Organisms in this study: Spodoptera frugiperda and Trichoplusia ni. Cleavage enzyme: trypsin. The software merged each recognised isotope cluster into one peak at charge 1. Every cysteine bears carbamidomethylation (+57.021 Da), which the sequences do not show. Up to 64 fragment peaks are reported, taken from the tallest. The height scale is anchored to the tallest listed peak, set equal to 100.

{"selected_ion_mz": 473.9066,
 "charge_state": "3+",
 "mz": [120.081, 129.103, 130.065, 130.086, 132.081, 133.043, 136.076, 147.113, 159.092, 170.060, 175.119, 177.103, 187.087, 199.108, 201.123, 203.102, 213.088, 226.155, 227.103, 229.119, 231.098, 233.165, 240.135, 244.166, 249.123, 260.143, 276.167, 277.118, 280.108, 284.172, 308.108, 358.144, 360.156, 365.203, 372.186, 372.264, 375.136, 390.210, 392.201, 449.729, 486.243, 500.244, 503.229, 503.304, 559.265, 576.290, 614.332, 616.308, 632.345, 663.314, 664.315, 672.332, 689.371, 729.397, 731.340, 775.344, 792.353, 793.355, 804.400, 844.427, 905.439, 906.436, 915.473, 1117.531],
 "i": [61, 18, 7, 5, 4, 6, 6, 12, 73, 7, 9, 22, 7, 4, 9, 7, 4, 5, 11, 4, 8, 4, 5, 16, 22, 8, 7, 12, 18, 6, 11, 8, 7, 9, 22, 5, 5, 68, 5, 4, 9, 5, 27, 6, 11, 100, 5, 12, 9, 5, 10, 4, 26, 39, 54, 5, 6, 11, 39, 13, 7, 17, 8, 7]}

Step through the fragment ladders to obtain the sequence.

Precursor neutral mass is 1418.698 Da (m/z 473.9066, charge state 3+).

The y series is read from the C-terminus and starts from water plus a proton (19.018):
y1 175.119: +156.101 = R
y2 276.167: +101.048 = T
y3 390.210: +114.043 = N
y4 576.290: +186.080 = W
y5 689.371: +113.081 = L/I
y6 804.400: +115.029 = D
Delta mass, final y ion to intact peptide (MH+): 615.31 = an unresolved gap

The b ladder begins at 1.007 (a proton) and is read from the N-terminus:
b(n) 372.186: +371.179 = an unresolved gap
b(n) 503.229: +131.043 = M
b(n) 616.308: +113.079 = L/I
b(n) 731.340: +115.032 = D
b(n) 844.427: +113.087 = L/I

These steps get as far as {371.179}MLDLWNTR, leaving the gaps open. Any L could be I.

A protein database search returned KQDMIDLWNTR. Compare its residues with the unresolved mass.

- KQD: calculated 371.180, observed 371.179
Total: 1418.698 Da calculated, 1418.698 Da from the precursor.

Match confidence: almost certain, 99%
Labelled peaks:
mz,ion
120.081,b(2)-18(2+)
159.092,imm(W)
175.119,y(1)
201.123,internal-ID-28
229.119,internal-ID
240.135,b(2)-17
276.167,y(2)
372.186,b(3)
375.136,internal-QDM
390.210,y(3)
503.229,b(4)
559.265,y(4)-17
576.290,y(4)
616.308,b(5)
689.371,y(5)
731.340,b(6)
804.400,y(6)
844.427,b(7)